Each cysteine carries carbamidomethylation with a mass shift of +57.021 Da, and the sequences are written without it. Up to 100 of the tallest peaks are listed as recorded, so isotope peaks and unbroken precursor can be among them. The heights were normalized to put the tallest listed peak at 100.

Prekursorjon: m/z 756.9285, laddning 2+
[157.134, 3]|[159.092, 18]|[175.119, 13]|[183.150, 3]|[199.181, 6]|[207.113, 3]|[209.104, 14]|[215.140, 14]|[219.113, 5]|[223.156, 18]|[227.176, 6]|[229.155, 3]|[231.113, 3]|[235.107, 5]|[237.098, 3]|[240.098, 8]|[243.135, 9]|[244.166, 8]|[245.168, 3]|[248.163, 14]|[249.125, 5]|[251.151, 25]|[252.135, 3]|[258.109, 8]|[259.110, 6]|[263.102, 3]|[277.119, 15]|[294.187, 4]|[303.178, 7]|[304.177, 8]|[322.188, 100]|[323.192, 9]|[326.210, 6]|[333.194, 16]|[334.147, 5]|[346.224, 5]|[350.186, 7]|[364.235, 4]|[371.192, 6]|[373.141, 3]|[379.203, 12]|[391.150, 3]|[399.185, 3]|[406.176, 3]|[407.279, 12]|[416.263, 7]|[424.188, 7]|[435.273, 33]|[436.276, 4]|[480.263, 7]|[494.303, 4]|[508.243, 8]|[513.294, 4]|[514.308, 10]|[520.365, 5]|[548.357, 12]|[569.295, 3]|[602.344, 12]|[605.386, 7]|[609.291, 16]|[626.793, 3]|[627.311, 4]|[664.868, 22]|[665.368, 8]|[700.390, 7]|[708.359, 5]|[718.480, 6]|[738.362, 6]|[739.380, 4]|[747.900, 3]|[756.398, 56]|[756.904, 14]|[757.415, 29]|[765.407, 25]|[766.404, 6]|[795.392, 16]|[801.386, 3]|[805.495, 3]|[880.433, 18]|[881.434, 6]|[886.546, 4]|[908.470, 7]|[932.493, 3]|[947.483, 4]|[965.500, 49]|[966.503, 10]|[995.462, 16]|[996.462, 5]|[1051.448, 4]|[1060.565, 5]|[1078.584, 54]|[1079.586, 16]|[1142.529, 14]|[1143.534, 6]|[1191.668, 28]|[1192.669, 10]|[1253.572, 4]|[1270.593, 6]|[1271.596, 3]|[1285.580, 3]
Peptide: IAHLLGLSVTEMTK
Confidence in the match: secure, 99%
Molecular formula: C67H117N17O20S; Intensity explained: 53%; Cleavages seen: 12 of 13
Marked peaks:
157.134,a2
199.181,internal LL-CO
209.104,internal AH
223.156,internal HL-CO
227.176,internal LL
248.163,y2
251.151,internal HL
304.177,b3-H2O
322.188,b3
323.192,b3 13C
364.235,internal HLL
379.203,y3
407.279,a4
435.273,b4
436.276,b4 13C
494.303,b10-H2O^2+
508.243,y4
520.365,a5
548.357,b5
609.291,y5
664.868,y12^2+
665.368,y12^2+ 13C
700.390,y13^2+
708.359,y6
795.392,y7
805.495,b8
886.546,b9-H2O
908.470,y8
947.483,y9-H2O
965.500,y9
966.503,y9 13C
1060.565,y10-H2O
1078.584,y10
1079.586,y10 13C
1191.668,y11
1192.669,y11 13C

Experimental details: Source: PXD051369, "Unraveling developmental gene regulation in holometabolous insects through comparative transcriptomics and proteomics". The material is from Bombyx mori. Experimental condition: material: whole animal; time: pupa, day 3 post-pupation; stage: pupa. Protease: trypsin. How were the spectra acquired? On Orbitrap Exploris 480, using HCD.